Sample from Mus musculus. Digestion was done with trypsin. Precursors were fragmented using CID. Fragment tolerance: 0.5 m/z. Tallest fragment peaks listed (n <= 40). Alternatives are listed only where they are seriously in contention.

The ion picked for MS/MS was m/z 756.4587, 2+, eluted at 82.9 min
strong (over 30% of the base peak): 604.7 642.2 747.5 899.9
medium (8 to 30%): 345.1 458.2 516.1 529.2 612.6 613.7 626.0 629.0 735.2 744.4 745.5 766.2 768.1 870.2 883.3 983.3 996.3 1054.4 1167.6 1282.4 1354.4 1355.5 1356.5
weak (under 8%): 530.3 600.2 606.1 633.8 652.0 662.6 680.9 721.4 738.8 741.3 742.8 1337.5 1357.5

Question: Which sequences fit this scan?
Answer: [+229.1629]-DLAILQLGNGIR (firm, 99%)

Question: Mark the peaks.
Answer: {"y(5)": 516.1, "y(6)": 629.0, "y(8)": 870.2, "y(9)": 983.3, "y(10)": 1054.4, "b(2)": 458.2, "b(3)": 529.2, "b(4)": 642.2, "b(6)": 883.3, "b(7)": 996.3, "b(11)": 1337.5, "y(3) or b(1)": 345.1, "y(11) or b(9)": 1167.6, "p-H2O²⁺": 747.5, "b(3) iso1": 530.3}